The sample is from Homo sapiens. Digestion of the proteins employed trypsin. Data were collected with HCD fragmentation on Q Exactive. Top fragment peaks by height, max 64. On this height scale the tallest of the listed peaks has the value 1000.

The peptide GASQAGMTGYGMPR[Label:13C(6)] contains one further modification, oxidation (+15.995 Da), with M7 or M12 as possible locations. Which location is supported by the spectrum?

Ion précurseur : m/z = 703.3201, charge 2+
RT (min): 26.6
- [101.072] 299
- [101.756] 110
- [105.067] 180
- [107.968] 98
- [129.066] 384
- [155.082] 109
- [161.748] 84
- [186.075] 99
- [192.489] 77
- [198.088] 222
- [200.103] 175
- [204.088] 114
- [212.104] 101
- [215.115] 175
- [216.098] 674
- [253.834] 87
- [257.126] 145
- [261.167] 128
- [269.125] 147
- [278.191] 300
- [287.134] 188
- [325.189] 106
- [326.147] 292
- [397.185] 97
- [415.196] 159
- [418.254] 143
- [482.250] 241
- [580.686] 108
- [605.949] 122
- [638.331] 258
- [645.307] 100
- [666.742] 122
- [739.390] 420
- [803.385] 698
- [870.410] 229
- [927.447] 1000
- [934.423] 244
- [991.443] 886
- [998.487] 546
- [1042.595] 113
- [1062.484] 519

The position is M12, as in GASQAGMTGYGM[Oxidation]PR[Label:13C(6)]. What is seen for y4 at 482.250, y5 at 645.307 and y7 at 803.385 fits M12 and does not fit M7.

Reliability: 99%
Fragment ions:
101.072: a2
129.066: b2
198.088: b3-H2O
200.103: QA internal
216.098: b3
257.126: QAG internal
261.167: y2-NH3
269.125: ASQ-H2O internal
278.191: y2
287.134: ASQ internal
326.147: b4-H2O
397.185: b5-H2O
415.196: b5
418.254: y4-CH4SO
482.250: y4
645.307: y5
803.385: y7
927.447: y9-CH4SO
934.423: y8
991.443: y9
998.487: y10-CH4SO
1062.484: y10